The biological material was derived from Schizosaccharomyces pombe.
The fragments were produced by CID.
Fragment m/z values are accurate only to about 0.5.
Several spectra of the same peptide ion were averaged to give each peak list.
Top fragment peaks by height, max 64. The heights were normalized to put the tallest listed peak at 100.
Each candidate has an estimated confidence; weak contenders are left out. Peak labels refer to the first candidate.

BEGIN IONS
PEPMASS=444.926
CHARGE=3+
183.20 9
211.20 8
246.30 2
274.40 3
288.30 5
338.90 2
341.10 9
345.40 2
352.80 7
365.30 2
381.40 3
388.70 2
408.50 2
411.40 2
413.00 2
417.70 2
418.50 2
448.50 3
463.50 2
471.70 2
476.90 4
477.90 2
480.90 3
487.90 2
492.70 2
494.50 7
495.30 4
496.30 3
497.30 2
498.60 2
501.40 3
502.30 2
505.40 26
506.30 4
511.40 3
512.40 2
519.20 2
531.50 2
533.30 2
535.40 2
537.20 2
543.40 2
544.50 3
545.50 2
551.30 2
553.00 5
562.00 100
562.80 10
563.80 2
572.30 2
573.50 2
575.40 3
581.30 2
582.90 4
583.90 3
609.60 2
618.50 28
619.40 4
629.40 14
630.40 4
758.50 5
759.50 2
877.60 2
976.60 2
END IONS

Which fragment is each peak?
345.40: y3 +VVK, 501.40: y5 +GV, 629.40: y7 +GA, 758.50: y8 +E, 448.50: y9++ +H, 476.90: y10++ +G, 505.40: y11++ +G, 562.00: y12++ +I, 618.50: y13++ +L, 211.20: b2 +PL, 575.40: b6, 288.30: b6++, 352.80: b7++ +E, 544.50: b12++, 183.20: a2, 630.40: y7 iso1, 759.50: y8 iso1

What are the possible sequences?
PLIGGHEGAGVVVK
Match probability: 99%

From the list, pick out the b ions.
b2, b6, b7 and b12.

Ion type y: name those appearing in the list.
y3, y5, y7, y8, y9, y10, y11, y12 and y13.

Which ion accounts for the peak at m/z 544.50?
The signal at m/z 544.50 is annotated b12++: the first 12 residues (PLIGGHEGAGVV), charge 2+.

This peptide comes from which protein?
Alcohol dehydrogenase (adh1, P00332), residues 64 to 77.